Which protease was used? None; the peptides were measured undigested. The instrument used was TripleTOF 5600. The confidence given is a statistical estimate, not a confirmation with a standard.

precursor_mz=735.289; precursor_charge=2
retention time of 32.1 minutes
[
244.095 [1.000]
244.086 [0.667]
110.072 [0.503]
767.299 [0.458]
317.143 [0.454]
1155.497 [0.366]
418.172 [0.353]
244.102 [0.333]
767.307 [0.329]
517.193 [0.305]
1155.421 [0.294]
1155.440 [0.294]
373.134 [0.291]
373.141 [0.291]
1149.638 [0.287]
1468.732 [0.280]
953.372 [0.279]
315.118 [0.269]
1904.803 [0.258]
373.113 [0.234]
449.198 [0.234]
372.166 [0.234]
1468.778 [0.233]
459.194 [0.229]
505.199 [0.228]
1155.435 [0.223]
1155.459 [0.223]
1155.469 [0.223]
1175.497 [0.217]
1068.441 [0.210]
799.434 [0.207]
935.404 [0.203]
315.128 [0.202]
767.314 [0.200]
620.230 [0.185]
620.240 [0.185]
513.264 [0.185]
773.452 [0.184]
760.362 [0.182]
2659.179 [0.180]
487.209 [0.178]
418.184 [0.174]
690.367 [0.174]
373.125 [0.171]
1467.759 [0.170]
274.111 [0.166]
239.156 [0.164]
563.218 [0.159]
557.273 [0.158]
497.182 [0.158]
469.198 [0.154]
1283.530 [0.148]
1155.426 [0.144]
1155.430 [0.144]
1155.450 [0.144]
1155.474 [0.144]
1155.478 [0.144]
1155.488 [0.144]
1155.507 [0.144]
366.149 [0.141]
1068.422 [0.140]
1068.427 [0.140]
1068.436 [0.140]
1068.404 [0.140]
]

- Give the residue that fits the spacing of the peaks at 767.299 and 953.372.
  Gap of 186.073 observed, consistent with residue mass 186.079 for tryptophan (W).

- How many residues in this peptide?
  A total of 13 residues.

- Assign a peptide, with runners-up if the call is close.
  DAGASDWFDSHFD - 0.99

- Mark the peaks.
  - imm(H), 110.072
- b3, 244.095
- b4, 315.128
- int. SHF, 372.166
- y3, 418.172
- y4-H2O, 487.209
- y4, 505.199
- b6, 517.193
- y5, 620.230
- y6, 767.299
- y7, 953.372
- y8, 1068.404
- y9, 1155.440
- y11, 1283.530